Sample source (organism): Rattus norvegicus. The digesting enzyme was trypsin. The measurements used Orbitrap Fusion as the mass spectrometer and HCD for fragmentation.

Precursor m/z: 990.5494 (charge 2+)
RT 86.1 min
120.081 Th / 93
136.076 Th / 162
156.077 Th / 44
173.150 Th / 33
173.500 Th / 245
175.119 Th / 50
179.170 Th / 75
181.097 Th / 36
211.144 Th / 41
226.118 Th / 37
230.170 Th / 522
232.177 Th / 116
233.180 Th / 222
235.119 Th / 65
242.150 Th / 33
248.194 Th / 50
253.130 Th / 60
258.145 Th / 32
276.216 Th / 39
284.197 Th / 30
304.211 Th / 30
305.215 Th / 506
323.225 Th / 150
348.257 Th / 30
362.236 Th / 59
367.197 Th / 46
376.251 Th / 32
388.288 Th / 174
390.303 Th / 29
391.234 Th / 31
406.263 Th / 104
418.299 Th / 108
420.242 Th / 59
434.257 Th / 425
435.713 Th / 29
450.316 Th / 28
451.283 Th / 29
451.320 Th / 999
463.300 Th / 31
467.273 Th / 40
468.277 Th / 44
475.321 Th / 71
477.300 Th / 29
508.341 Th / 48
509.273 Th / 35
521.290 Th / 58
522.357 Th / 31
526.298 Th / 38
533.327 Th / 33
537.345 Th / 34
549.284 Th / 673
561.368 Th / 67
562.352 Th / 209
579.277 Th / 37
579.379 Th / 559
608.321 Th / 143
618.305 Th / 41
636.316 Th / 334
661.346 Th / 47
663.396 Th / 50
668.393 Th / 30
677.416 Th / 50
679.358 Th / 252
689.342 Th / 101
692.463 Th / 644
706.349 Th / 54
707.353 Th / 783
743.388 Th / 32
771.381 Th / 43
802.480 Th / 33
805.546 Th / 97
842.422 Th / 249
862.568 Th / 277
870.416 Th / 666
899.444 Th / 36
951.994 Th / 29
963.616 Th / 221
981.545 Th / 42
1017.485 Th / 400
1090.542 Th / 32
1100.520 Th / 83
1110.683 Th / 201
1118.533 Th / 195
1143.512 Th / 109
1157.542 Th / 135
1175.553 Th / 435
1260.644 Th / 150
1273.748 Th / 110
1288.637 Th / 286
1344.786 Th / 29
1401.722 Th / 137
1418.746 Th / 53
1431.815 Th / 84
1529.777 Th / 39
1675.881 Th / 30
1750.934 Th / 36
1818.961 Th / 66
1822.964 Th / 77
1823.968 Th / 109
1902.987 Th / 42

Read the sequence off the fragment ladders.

The precursor is at m/z 990.5494, its charge is 2+, and its neutral mass is 1979.084 Da.

From a start of water plus a proton (19.018), the y ions read from the C-terminal end:
y1 451.320: +432.302 = K(+304.21)
y2 579.379: +128.059 = Q
y3 692.463: +113.084 = L/I
y4 805.546: +113.083 = L/I
y5 862.568: +57.022 = G
y6 963.616: +101.048 = T
y7 1110.683: +147.067 = F
y8 1273.748: +163.065 = Y
y9 1344.786: +71.038 = A
y10 1431.815: +87.029 = S
MH+ minus the last y ion: 548.28 = a mass that would fit D + E, or M(+15.99) + P, after taking off the terminal +304.21

The b ladder begins at 1.007 (a proton) and is read from the N-terminus:
b1 434.257: +433.250 = E with the terminal +304.21
b2 549.284: +115.027 = D
b3 636.316: +87.032 = S
b4 707.353: +71.037 = A
b5 870.416: +163.063 = Y
b6 1017.485: +147.069 = F
b7 1118.533: +101.048 = T
b8 1175.553: +57.020 = G
b9 1288.637: +113.084 = L/I
b10 1401.722: +113.085 = L/I
b11 1529.777: +128.055 = Q
How far from the last b ion to MH+ minus water? 432.30 = K(+304.21)

Spectrum assigned to [+304.2071]-EDSAYFTGILQK[+304.2071] (calc. 1979.086 Da). The ladders do not distinguish L from I.

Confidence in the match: 99%
Explained peaks: 120.08 is F immonium; 136.08 is Y immonium; 242.15 is internal LQ; 284.20 is internal GIL; 305.22 is whole tag; 406.26 is a1; 434.26 is b1; 451.32 is y1; 521.29 is a2; 549.28 is b2; 561.37 is y2-H2O; 562.35 is y2-NH3; 579.38 is y2; 608.32 is a3; 618.31 is b3-H2O; 636.32 is b3; 679.36 is a4; 689.34 is b4-H2O; 692.46 is y3; 707.35 is b4; 805.55 is y4; 842.42 is a5; 862.57 is y5; 870.42 is b5; 963.62 is y6; 981.55 is p-H2O^2+; 1017.49 is b6; 1090.54 is a7; 1100.52 is b7-H2O; 1110.68 is y7; 1118.53 is b7; 1157.54 is b8-H2O; 1175.55 is b8; 1260.64 is a9; 1273.75 is y8; 1288.64 is b9; 1344.79 is y9; 1401.72 is b10; 1431.82 is y10; 1529.78 is b11